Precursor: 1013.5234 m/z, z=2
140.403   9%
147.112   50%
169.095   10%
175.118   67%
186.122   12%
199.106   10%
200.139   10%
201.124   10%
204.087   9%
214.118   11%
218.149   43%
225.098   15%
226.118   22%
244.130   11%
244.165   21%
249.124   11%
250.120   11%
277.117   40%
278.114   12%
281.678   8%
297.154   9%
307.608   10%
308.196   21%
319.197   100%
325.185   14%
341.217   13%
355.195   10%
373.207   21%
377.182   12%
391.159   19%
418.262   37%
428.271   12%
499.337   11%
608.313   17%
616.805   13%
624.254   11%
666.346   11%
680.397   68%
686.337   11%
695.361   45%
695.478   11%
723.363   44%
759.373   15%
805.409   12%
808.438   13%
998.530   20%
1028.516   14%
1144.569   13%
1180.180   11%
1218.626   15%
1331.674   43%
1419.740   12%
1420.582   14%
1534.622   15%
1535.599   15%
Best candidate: DKVAGHSLGYGFVNYVTAK (0.99)
Chemical formula: C93H140N24O27; Calculated mass: 2025.0320 Da; Mass error: +0.1 ppm; Cleavages seen: 11 of 18; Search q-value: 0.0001; Source protein: ELAV-like protein 1 (ELAVL1, Q15717); Organism: Homo sapiens
What each peak is:
140.403   9% ?
147.112   50% y(1)
169.095   10% ?
175.118   67% ?
186.122   12% int. VN-CO
199.106   10% ?
200.139   10% y(2)-H2O
201.124   10% y(2)-NH3
204.087   9% ?
214.118   11% int. VN
218.149   43% y(2)
225.098   15% int. HS
226.118   22% b(2)-H2O
244.130   11% b(2)
244.165   21% ?
249.124   11% ?
250.120   11% int. NY-CO
277.117   40% ?
278.114   12% int. NY
281.678   8% ?
297.154   9% ?
307.608   10% ?
308.196   21% ?
319.197   100% y(3)
325.185   14% b(3)-H2O
341.217   13% ?
355.195   10% ?
373.207   21% ?
377.182   12% int. VNY
391.159   19% ?
418.262   37% y(4)
428.271   12% ?
499.337   11% ?
608.313   17% b(6)
616.805   13% b(12)++
624.254   11% ?
666.346   11% b(13)++
680.397   68% ?
686.337   11% ?
695.361   45% y(6)
695.478   11% ?
723.363   44% b(14)++
759.373   15% ?
805.409   12% ?
808.438   13% b(8)
998.530   20% y(9)
1028.516   14% b(10)
1144.569   13% y(10)-NH3
1180.180   11% ?
1218.626   15% y(11)
1331.674   43% b(13)
1419.740   12% ?
1420.582   14% ?
1534.622   15% ?
1535.599   15% ?

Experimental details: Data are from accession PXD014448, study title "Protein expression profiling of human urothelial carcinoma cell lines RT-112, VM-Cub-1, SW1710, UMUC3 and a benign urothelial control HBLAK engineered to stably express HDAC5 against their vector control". The sample under study is from Homo sapiens. Recorded for this sample: strain: VM-CUB-1; material: cultured cells; genotype: HDAC5 overexpression (lentiviral); health: urothelial carcinoma; medium: DMEM GlutaMAX with 10% fetal calf serum. The proteins had been digested by trypsin. Data were collected with HCD fragmentation on Q Exactive.